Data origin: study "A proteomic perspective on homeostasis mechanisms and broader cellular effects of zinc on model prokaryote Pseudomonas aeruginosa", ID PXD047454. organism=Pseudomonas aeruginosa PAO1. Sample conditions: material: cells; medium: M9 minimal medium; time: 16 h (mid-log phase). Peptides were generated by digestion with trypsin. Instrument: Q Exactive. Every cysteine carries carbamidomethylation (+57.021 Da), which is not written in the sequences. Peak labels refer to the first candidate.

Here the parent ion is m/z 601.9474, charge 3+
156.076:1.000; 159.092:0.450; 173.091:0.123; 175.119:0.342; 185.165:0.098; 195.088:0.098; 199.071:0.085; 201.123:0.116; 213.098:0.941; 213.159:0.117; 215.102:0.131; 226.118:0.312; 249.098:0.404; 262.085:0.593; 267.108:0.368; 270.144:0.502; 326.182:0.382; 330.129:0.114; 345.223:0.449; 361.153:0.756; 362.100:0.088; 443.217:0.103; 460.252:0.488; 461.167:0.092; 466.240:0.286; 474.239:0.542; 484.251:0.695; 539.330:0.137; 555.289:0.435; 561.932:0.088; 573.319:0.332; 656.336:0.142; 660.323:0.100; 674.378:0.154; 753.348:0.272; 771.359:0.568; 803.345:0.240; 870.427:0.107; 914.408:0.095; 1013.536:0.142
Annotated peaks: 156.076: y1 +H, 213.098: y2 +G, 326.182: y3 +L, 484.251: y5 +GT, 555.289: y6 +A, 656.336: y7 +T, 771.359: y8 +D, 870.427: y9 +V, 262.085: b2 +TC, 361.153: b3 +V, 474.239: b4 +L, 195.088: y2-H2O, 466.240: y5-H2O, 753.348: y8-H2O, 173.091: int TA, 185.165: int VL-CO, 213.159: int VL, 215.102: int VD, 330.129: int VDD, 362.100: int DDM, 461.167: int VDDM
Best hit: TCVLVDDMVDTAGTLGH
Match confidence: 0.99
Chemical formula: C74H122N20O28S2
Monoisotopic mass: 1802.8179 Da
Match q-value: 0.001
Source protein: Ribose-phosphate pyrophosphokinase (prs, Q9HVC5)
Residues: 214-230
Organism: Pseudomonas aeruginosa
Measured neutral mass: 1802.820 Da
Order not fixed by the main ion series: T1-C2, V5-M8, G13-T14